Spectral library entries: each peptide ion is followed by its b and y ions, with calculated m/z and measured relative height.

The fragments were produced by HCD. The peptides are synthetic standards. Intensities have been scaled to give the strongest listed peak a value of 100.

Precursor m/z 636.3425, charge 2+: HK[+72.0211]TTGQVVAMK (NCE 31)
147.113|50 = y1
278.153|46 = y2
299.153|2 = b5++
338.182|100 = b2
349.190|53 = y3
363.182|13 = b6++
412.717|25 = b7++
439.230|9 = b3
448.259|26 = y4
462.251|25 = b8++
497.769|7 = b9++
540.278|5 = b4
547.327|5 = y5
563.290|1 = b10++
567.813|4 = y10++
597.299|2 = b5
675.386|1 = y6
725.358|41 = b6
732.407|9 = y7
824.426|53 = b7
833.455|17 = y8
923.495|26 = b8
934.503|65 = y9
994.532|30 = b9
1125.572|8 = b10
1134.619|32 = y10

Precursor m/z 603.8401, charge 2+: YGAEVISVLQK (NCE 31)
147.113|44 = y1
221.092|100 = b2
275.171|23 = y2
292.129|39 = b3
388.255|20 = y3
393.758|1 = y7++
421.172|30 = b4
487.324|10 = y4
520.240|10 = b5
574.356|66 = y5
633.324|1 = b6
687.440|60 = y6
786.508|40 = y7
915.551|22 = y8
986.588|15 = y9
1043.609|24 = y10

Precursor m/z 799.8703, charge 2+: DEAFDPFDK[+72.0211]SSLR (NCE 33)
175.119|10 = y1
245.077|56 = b2
288.203|2 = y2
316.114|33 = b3
375.235|2 = y3
462.267|6 = y4
462.743|1 = y7++
463.182|2 = b4
511.269|20 = y8++
568.783|2 = y9++
662.383|16 = y5
777.410|11 = y6
924.479|10 = y7
1021.531|100 = y8
1136.558|26 = y9
1283.627|8 = y10
1354.664|5 = y11

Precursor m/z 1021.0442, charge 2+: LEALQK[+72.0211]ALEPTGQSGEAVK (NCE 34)
147.113|8 = y1
243.134|32 = b2
246.181|4 = y2
314.171|37 = b3
427.255|9 = b4
503.282|12 = y5
555.314|8 = b5
590.314|18 = y6
755.430|5 = b6
775.394|10 = y8
826.467|10 = b7
973.495|100 = y10
1102.537|31 = y11
1215.622|31 = y12
1286.659|38 = y13
1486.775|18 = y14

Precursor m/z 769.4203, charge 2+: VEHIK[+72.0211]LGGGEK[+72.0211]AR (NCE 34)
175.119|12 = y1
229.118|4 = b2
366.177|74 = b3
446.272|5 = y3
479.261|22 = b4
632.336|3 = y5
655.365|41 = y11++
679.377|18 = b5
689.358|11 = y6
719.886|3 = y12++
746.379|65 = y7
792.461|10 = b6
859.463|66 = y8
1059.579|100 = y9
1172.663|46 = y10
1309.722|6 = y11

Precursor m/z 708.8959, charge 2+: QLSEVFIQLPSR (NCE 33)
175.119|11 = y1
242.150|16 = b2
262.151|1 = y2
329.182|4 = b3
357.219|1 = y6++
359.204|32 = y3
458.225|4 = b4
472.288|19 = y4
557.293|2 = b5
600.346|33 = y5
704.361|2 = b6
713.430|38 = y6
817.445|2 = b7
860.499|92 = y7
959.567|36 = y8
1088.610|20 = y9
1175.642|100 = y10
1288.726|6 = y11

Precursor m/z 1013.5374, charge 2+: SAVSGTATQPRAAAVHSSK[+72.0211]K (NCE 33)
147.113|18 = y1
159.076|9 = b2
258.145|5 = b3
345.177|36 = b4
503.246|7 = b6
970.532|20 = y9
1198.617|42 = b13
1269.655|100 = b14
1368.723|39 = b15

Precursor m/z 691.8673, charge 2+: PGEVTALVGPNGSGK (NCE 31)
147.113|81 = y1
155.081|58 = b2
204.134|16 = y2
284.124|100 = b3
291.166|5 = y3
348.188|42 = y4
383.193|84 = b4
484.240|12 = b5
555.277|33 = b6
668.361|13 = b7
715.373|4 = y8
767.430|10 = b8
828.457|2 = y9
899.495|6 = y10
1228.653|2 = y13

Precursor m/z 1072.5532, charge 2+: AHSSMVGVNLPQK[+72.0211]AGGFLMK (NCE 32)
147.113|11 = y1
209.103|100 = b2
278.153|15 = y2
296.135|35 = b3
383.167|14 = b4
391.237|13 = y3
514.208|35 = b5
538.306|3 = y4
547.277|1 = b11++
574.810|1 = y10++
611.306|2 = b12++
613.276|46 = b6
652.349|25 = y6
670.298|21 = b7
711.364|2 = b13++
723.386|20 = y7
769.366|28 = b8
803.904|2 = b16++
877.438|3 = b17++
881.473|3 = y16++
883.409|21 = b9
923.502|10 = y8
933.980|2 = b18++
968.505|3 = y18++
996.493|32 = b10
999.500|4 = b19++
1037.035|1 = y19++
1051.560|2 = y9
1093.546|1 = b11
1148.613|70 = y10
1221.604|1 = b12
1261.697|10 = y11
1375.740|22 = y12
1421.721|4 = b13
1474.809|6 = y13
1492.758|1 = b14
1531.830|27 = y14
1549.779|1 = b15
1630.899|3 = y15
1753.869|1 = b17
1761.939|1 = y16
1848.971|3 = y17
1936.003|4 = y18

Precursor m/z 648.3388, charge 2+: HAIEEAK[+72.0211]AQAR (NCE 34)
175.119|68 = y1
209.103|100 = b2
322.187|14 = b3
445.252|10 = y4
451.230|7 = b4
580.273|21 = b5
645.368|7 = y5
716.405|19 = y6
845.448|21 = y7
974.490|57 = y8
1087.574|90 = y9
1158.611|62 = y10

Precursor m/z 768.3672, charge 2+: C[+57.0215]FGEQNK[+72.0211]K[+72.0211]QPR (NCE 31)
175.119|24 = y1
272.172|100 = y2
308.106|1 = b2
365.128|35 = b3
400.230|40 = y3
400.735|1 = y5++
457.756|2 = y6++
521.786|2 = y7++
568.756|1 = b8++
600.346|36 = y4
614.818|1 = y9++
632.785|2 = b9++
800.462|21 = y5
914.505|36 = y6
1042.564|38 = y7
1171.607|18 = y8
1228.628|70 = y9
1361.615|1 = b10
1375.696|3 = y10

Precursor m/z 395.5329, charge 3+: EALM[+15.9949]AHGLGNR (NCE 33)
175.119|100 = y1
327.178|56 = y6++
335.155|7 = b6++
346.183|24 = y3
362.696|13 = y7++
436.214|21 = y8++
459.267|10 = y4
492.756|6 = y9++
516.289|80 = y5
653.348|15 = y6
724.385|17 = y7